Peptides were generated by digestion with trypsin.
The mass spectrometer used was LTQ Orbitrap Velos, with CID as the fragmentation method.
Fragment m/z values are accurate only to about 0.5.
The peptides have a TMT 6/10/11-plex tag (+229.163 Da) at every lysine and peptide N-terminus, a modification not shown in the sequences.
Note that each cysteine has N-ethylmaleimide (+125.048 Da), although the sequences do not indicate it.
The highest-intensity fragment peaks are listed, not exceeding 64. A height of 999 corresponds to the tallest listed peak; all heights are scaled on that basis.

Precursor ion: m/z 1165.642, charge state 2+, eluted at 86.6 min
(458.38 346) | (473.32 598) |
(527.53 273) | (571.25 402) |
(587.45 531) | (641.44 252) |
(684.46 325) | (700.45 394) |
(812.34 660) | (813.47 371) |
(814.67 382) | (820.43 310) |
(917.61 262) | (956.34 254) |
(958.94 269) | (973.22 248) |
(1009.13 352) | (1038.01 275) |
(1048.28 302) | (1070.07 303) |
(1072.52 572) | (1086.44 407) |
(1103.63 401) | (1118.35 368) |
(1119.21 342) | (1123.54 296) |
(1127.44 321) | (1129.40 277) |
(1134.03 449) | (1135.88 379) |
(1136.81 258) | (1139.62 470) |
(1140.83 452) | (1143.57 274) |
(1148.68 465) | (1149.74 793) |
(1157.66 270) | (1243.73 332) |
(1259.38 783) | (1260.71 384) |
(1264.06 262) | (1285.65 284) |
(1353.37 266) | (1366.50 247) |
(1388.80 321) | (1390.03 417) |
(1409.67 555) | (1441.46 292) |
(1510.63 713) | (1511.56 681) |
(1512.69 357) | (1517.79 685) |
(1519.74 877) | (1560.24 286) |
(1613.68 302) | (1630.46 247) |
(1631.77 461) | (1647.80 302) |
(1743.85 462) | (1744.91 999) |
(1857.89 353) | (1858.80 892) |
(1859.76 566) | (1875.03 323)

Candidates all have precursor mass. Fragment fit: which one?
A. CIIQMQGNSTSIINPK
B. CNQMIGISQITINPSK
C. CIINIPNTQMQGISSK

A; CIIQMQGNSTSIINPK. b and y ions that find a matching peak: 12 for A, 4 for B and 3 for C.

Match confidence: 0.99
Peak annotations:
458.38,b1
473.32,y2
571.25,b2
587.45,y3
684.46,b3
700.45,y4
812.34,b4
1517.79,b11
1743.85,b13
1857.89,b14